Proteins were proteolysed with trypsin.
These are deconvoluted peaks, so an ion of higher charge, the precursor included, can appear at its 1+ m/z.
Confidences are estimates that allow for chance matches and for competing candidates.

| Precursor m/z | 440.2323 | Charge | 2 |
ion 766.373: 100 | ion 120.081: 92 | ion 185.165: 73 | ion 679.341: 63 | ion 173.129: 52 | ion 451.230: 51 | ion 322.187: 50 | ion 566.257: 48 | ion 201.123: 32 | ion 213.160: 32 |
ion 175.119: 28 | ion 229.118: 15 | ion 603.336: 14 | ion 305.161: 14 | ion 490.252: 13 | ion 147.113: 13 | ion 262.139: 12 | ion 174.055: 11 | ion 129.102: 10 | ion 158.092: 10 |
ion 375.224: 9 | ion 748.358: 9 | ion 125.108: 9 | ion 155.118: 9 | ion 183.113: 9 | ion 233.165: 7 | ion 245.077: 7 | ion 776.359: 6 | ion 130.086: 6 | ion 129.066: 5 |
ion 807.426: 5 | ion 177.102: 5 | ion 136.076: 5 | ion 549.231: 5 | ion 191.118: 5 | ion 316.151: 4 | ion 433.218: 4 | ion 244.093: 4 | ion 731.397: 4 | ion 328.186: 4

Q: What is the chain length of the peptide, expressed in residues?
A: 7 residues.

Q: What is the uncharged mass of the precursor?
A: A neutral mass of 878.450 Da follows from (m/z − 1.00728) × 2.

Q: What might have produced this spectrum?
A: LSLDEFR (0.99)

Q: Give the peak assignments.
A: [(120.08, "immonium F"), (158.09, "y1-NH3"), (173.13, "a2"), (175.12, "y1"), (183.11, "b2-H2O"), (201.12, "b2"), (229.12, "internal LD"), (245.08, "internal DE"), (305.16, "y2-NH3"), (316.15, "internal SLD"), (322.19, "y2"), (433.22, "y3-H2O"), (451.23, "y3"), (549.23, "y4-NH3"), (566.26, "y4"), (679.34, "y5"), (748.36, "y6-H2O"), (766.37, "y6")]

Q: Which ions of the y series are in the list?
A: y1, y2, y3, y4, y5 and y6.

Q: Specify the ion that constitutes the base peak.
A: At m/z 766.373: y6, corresponding to the last 6 residues (SLDEFR), charge 1+.

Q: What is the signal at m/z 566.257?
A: m/z 566.257 is due to y4, that is, the last 4 residues (DEFR), charge 1+.

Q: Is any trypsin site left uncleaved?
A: None.